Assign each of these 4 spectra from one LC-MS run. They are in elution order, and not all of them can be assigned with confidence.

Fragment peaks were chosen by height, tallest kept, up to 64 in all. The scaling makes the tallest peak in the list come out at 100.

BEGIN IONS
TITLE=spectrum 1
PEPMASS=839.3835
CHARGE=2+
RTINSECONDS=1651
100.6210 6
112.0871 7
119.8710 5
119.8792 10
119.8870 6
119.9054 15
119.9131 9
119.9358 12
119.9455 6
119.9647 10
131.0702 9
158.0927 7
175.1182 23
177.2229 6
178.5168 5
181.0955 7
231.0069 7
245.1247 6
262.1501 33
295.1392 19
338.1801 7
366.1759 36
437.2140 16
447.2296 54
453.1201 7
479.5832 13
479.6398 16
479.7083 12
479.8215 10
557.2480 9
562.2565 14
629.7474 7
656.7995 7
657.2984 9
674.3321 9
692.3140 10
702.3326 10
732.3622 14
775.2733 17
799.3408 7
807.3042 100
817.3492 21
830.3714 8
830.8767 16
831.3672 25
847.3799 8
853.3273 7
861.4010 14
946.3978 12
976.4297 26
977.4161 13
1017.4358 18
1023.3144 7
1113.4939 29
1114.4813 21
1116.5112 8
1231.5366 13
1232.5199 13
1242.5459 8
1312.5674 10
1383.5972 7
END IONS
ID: YIFFMEPDANSTSR
Probability: 0.85
Calculated mass: 1676.7505 Da; Matched intensity: 26%; Organism: Homo sapiens
Ion assignments:
ion	m/z
y1	175.1182
y2	262.1501
y8	847.3799
y9	976.4297
b5	702.3326
b6	831.3672
b9	1114.4813
y1-NH3	158.0927
y2-NH3	245.1247
y9-H2O++	479.7083
y12-H2O	1383.5972
y12-H2O++	692.3140
a5	674.3321
prec-H2O++	830.3714
prec-NH3++	830.8767
R-NH3 immonium	112.0871

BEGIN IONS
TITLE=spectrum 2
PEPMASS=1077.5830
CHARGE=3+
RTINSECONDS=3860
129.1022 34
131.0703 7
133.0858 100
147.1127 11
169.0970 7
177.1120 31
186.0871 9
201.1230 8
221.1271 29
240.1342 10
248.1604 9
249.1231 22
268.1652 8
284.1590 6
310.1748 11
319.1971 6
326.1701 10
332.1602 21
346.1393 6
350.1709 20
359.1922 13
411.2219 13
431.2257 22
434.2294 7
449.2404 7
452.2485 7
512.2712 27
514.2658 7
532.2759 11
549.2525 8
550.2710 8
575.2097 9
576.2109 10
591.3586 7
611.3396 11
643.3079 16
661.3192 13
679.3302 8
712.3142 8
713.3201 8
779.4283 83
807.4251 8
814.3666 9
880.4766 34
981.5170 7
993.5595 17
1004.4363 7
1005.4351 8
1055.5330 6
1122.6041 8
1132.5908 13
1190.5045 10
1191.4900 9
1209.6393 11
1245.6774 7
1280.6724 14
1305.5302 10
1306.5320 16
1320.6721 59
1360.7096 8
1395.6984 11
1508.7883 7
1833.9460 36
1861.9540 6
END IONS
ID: none found

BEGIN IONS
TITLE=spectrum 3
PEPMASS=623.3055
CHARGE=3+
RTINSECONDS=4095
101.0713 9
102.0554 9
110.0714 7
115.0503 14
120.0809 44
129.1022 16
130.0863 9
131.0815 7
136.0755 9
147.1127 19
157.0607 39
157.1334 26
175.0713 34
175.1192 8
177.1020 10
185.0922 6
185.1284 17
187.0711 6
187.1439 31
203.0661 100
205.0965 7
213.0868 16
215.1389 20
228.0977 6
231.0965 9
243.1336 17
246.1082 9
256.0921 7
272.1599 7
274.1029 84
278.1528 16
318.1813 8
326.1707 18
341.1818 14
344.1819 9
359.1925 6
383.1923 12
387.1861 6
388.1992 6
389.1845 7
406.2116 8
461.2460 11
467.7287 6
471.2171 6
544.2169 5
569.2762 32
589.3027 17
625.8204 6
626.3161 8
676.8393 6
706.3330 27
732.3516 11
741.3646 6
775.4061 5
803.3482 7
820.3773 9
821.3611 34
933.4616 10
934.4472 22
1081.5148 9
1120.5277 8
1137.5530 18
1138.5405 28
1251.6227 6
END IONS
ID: SDALETLGFLNHYQMK isolated at M+1
Probability: 0.90
Calculated mass: 1865.8982 Da; Matched intensity: 75%
Ion assignments:
ion	m/z
y1	147.1127
y2	278.1528
y3	406.2116
y4	569.2762
y5	706.3330
y6	820.3773
y7	933.4616
y9	1137.5530
y10++	625.8204
b2	203.0661
b3	274.1029
b4	387.1861
b9	934.4472
y1-H2O	129.1022
y1-NH3	130.0863
y3-H2O	388.1992
y3-NH3	389.1845
y6-NH3	803.3482
y9-NH3	1120.5277
y12-NH3++	732.3516
b3-H2O	256.0921
a2	175.0713
a3	246.1082
a4	359.1925
int(AL-CO)	157.1334
int(GF-CO)	177.1020
int(AL)	185.1284
int(DA)	187.0711
int(TL-CO)	187.1439
int(GF)	205.0965
int(ET-H2O)	213.0868
int(TL)	215.1389
int(ET)	231.0965
int(LE)	243.1336
int(TLG)	272.1599
int(LGF)	318.1813
int(LET-H2O)	326.1707
int(LET)	344.1819
Q immonium	101.0713
E immonium	102.0554
H immonium	110.0714
F immonium	120.0809
Y immonium	136.0755

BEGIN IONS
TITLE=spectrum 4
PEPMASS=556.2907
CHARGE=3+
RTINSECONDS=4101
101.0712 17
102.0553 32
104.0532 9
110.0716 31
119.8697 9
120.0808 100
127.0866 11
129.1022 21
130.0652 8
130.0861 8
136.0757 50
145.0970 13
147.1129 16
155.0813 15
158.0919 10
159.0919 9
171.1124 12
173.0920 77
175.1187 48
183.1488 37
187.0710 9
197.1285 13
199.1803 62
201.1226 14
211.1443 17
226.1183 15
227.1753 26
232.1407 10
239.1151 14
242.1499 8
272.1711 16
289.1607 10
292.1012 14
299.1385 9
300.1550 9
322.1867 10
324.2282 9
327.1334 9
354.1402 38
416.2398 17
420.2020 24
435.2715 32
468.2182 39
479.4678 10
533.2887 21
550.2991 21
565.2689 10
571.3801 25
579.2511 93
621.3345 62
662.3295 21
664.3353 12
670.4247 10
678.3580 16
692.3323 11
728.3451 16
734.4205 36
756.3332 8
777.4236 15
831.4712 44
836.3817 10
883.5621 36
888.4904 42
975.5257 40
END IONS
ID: HTDPQISGPLADLFR
Probability: 0.99
Calculated mass: 1665.8475 Da; Matched intensity: 54%; Organism: Homo sapiens
Ion assignments:
ion	m/z
y1	175.1187
y2	322.1867
y3	435.2715
y4	550.2991
y5	621.3345
y6	734.4205
y7	831.4712
y7++	416.2398
y8	888.4904
y9	975.5257
b2	239.1151
b3	354.1402
b5	579.2511
b6	692.3323
b8	836.3817
y1-NH3	158.0919
b13-H2O++	664.3353
int(GP-CO)	127.0866
int(GP)	155.0813
int(PL-CO)	183.1488
int(AD)	187.0710
int(IS)	201.1226
int(PL)	211.1443
int(PQ)	226.1183
int(QI)	242.1499
int(LAD)	300.1550
Q immonium	101.0712
H immonium	110.0716
F immonium	120.0808
Further peaks fit a co-eluting peptide: TPLSEAEFEEIMNR (3+, m/z 555.93): y2 289.1607, y3 420.2020, y4 533.2887, y5 662.3295, b7 728.3451

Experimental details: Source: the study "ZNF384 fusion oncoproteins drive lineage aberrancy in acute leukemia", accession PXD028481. The sample comes from Homo sapiens. Proteolysis: trypsin. Recorded with HCD fragmentation (instrument: Q Exactive).